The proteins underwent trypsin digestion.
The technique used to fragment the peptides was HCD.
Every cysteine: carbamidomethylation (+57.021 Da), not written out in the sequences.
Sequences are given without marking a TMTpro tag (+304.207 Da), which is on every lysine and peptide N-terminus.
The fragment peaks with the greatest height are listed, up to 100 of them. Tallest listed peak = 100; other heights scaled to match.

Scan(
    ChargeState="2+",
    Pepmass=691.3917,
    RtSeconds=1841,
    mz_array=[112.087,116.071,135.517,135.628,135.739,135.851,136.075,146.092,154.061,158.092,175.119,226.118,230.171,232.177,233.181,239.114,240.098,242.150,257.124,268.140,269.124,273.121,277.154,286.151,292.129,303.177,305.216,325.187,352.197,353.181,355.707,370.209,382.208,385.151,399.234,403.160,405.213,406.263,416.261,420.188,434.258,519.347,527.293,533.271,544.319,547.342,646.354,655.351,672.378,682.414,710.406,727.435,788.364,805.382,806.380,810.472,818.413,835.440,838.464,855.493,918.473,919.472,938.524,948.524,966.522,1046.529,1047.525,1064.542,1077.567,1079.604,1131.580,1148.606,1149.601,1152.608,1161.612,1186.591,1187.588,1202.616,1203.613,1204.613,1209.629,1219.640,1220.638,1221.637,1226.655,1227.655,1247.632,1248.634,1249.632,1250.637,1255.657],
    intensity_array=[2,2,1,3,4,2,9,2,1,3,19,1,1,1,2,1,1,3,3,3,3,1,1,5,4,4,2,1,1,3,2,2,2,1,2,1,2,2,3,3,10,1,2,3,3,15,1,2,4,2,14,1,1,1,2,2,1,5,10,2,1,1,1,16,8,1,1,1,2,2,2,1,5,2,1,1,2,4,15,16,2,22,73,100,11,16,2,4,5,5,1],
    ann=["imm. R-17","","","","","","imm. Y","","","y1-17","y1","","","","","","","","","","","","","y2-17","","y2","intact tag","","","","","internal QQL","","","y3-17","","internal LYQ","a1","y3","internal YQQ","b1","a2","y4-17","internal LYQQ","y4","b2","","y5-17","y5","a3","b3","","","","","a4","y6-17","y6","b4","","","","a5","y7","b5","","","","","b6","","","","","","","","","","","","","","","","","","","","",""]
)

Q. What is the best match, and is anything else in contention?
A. ELYQQLQR
Est. probability: 0.99

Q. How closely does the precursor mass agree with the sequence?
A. That is an error of +0.2 ppm, since the calculated m/z is 691.3916.

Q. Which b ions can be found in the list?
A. b1, b2, b3, b4, b5 and b6.

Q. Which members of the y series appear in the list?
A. y1, y2, y3, y4, y5, y6 and y7.

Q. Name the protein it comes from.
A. Plectin (PLEC, Q15149), residues 3132 to 3139.